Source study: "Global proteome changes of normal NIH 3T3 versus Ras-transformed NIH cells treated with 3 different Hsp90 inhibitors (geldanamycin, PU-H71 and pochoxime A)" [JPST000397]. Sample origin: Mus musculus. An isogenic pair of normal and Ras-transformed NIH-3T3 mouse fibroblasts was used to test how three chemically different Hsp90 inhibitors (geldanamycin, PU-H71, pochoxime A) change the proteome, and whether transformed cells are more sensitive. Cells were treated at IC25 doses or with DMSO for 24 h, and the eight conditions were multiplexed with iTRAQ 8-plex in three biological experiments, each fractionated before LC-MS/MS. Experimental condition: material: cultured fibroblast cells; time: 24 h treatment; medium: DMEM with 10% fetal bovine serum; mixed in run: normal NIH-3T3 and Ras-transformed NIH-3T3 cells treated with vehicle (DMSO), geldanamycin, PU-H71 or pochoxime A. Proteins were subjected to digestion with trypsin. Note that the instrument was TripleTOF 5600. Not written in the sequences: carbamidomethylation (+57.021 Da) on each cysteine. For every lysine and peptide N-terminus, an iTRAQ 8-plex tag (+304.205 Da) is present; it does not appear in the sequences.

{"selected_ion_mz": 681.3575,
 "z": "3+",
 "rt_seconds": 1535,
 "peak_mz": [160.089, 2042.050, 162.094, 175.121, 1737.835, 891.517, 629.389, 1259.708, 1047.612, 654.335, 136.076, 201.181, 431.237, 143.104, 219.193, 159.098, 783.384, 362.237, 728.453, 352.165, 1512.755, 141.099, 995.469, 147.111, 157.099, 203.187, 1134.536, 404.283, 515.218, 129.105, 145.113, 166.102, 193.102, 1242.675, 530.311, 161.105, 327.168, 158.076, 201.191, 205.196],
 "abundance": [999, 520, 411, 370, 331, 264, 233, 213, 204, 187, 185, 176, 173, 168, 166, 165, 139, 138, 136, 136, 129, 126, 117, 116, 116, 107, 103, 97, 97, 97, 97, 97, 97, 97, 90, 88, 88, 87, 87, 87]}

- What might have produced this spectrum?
  1. GYEEPDRYVVVGAQR - 0.99

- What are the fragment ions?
  136.076 is imm(Y); 175.121 is y1; 362.237 is b1; 431.237 is y4; 530.311 is y5; 629.389 is y6; 654.335 is b3; 728.453 is y7; 783.384 is b4; 891.517 is y8; 995.469 is b6; 1047.612 is y9; 1134.536 is b7-NH3; 1242.675 is y11-NH3; 1259.708 is y11; 1512.755 is b10

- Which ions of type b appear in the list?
  b1, b3, b4, b6 and b10.

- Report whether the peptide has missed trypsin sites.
  The chain stayed uncut after R7, which makes 1.